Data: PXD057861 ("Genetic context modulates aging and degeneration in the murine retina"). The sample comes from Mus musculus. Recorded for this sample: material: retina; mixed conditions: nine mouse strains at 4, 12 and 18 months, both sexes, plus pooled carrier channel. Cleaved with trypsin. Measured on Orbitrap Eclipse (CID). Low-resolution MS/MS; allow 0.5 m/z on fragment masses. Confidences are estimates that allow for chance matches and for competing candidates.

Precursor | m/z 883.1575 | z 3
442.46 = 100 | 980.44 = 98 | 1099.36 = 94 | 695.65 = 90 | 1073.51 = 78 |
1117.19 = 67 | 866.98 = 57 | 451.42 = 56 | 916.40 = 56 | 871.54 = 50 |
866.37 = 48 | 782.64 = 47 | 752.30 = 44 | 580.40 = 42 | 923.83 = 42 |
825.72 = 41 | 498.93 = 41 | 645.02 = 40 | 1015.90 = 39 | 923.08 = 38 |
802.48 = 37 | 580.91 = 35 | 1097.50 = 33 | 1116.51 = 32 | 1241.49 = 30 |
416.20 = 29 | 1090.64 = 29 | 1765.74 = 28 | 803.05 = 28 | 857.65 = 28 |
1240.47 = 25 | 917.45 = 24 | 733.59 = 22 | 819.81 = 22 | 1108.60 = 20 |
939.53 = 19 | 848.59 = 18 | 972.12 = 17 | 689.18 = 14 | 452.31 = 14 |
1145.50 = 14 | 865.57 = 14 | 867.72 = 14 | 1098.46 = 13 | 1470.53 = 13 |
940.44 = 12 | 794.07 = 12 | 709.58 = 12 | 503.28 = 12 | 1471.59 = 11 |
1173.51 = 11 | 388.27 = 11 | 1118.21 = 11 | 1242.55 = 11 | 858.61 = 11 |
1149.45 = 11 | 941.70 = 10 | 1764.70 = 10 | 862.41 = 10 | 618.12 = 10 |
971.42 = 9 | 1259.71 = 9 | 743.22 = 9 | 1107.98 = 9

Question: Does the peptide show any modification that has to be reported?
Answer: Yes, namely acetylation on the N-terminus, a TMTpro tag on K16 and a TMTpro tag on K17.

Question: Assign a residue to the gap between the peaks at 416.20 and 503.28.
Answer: A gap of 87.08 fits serine (S), residue mass 87.03.

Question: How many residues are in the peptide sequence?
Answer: 17 residues in total.

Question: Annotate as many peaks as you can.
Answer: 451.42 (y1), 442.46 (y2²⁺), 498.93 (y3²⁺), 580.40 (y4²⁺), 645.02 (y5²⁺), 695.65 (y6²⁺), 752.30 (y7²⁺), 802.48 (y8²⁺), 866.98 (y9²⁺), 923.08 (y10²⁺), 980.44 (y11²⁺), 1015.90 (y12²⁺), 1073.51 (y13²⁺), 1116.51 (y14²⁺), 1173.51 (y15²⁺), 782.64 (y15³⁺), 825.72 (y16³⁺), 416.20 (b3), 503.28 (b4), 618.12 (b5), 689.18 (b6), 916.40 (b8), 1145.50 (b10), 1764.70 (b15), 1099.36 (b16²⁺), 865.57 (y2-H2O), 857.65 (y9-H2O²⁺), 388.27 (a3), 452.31 (y1 iso1), 917.45 (b8 iso1)

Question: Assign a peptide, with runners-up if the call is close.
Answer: [Acetyl]-MELSDANLQTLTEYLK[TMTpro]K[TMTpro]
Probability: 0.99
Not ruled out: n/a

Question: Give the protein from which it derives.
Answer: Exportin-2 (Cse1l, Q9ERK4), residues 1 to 17.

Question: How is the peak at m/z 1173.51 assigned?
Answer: What appears at m/z 1173.51 is y15²⁺, namely the last 15 residues (LSDANLQTLTEYLKK), charge 2+.